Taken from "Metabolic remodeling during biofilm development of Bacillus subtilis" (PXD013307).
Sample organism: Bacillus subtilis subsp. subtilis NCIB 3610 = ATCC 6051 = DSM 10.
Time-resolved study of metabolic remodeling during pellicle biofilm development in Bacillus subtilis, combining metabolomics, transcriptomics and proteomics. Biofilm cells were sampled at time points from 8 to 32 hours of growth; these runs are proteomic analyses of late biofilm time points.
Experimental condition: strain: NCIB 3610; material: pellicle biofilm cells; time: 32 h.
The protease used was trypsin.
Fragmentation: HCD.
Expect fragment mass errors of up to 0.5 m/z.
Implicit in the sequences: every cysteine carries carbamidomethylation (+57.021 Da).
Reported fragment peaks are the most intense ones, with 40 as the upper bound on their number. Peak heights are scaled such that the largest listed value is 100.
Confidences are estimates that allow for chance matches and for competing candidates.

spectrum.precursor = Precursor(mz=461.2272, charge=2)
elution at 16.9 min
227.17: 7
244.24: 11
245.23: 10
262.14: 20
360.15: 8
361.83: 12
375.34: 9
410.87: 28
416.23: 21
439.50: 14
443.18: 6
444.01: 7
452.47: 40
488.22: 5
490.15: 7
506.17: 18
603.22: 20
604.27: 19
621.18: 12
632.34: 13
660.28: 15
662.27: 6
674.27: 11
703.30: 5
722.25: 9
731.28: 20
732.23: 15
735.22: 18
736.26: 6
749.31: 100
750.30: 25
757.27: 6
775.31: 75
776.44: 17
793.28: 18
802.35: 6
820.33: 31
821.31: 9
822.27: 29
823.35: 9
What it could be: {"VSMNTNAGK": "98%"}
Calculated monoisotopic mass: 920.4386 Da
Precursor mass error: +1.4 ppm
Intensity explained: 29%
Source protein: Penicillin-binding protein 3 (pbpC, P42971)
Protein positions: 103-111
Order not shown by the fragments: M3-N4, T5-G8
Annotated peaks: 490.15 = y5 | 735.22 = y7 | 822.27 = y8 | 775.31 = b8 | 757.27 = b8-H2O | 452.47 = precursor-H2O^2 | 736.26 = y7+i | 776.44 = b8+i | 823.35 = y8+i